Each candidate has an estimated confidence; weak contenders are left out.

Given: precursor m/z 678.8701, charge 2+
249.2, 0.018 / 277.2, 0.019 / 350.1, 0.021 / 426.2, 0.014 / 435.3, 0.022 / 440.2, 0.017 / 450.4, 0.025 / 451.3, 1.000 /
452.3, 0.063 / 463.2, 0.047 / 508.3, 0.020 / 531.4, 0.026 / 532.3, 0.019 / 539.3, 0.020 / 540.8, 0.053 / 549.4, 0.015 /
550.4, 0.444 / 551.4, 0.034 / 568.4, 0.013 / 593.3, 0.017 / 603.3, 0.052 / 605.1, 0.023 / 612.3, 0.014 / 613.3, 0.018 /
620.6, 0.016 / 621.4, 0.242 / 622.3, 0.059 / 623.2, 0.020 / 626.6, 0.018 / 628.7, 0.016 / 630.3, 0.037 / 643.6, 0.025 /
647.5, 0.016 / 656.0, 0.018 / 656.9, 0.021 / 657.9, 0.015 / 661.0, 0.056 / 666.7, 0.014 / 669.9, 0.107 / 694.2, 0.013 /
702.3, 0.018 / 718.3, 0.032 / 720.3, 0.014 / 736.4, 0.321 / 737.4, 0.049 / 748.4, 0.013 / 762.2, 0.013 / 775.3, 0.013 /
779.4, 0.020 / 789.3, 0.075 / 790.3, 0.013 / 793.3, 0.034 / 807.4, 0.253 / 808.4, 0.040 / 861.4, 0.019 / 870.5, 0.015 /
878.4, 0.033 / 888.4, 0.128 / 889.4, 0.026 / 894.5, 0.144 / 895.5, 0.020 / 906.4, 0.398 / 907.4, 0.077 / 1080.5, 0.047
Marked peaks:
y1 +K(+304.21)	451.3
y2 +V	550.4
y3 +A	621.4
y6 +SAD	894.5
y8 +GE	1080.5
y8 2+	540.8
b4	463.2
b9	906.4
b6-H2O	603.3
b8-H2O	789.3
b9-H2O	888.4
a4	435.3
a8	779.4
a9	878.4
y4 or b7	736.4
b8 or y5	807.4
precursor-H2O 2+	669.9
y1 M+1	452.3
y2 M+1	551.4
b8-H2O M+1	790.3
y6 M+1	895.5
b9 M+1	907.4
Best match: IYGESADAVK(+304.21), 0.99
Modifications: a TMTpro tag on K10
Cleavages seen: 5 of 9
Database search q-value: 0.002
Protein's organism: Homo sapiens

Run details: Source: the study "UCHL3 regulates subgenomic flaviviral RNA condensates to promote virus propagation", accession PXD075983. The sample derives from Homo sapiens. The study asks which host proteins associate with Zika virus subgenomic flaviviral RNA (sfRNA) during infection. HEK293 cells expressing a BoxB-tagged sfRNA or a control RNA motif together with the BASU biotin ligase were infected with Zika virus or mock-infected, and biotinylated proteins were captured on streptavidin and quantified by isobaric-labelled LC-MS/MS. The sample: strain: HEK293; material: streptavidin pulldown of cell lysate; extract: biotinylated proteins (BASU proximity labelling, streptavidin enrichment); mixed conditions: ZIKV sfRNA-BoxB or control RNA motif, Zika virus or mock infection. Peptides were produced with trypsin as the protease. Run on Q Exactive HF, fragmented with CID. Fragment m/z values are accurate only to about 0.5.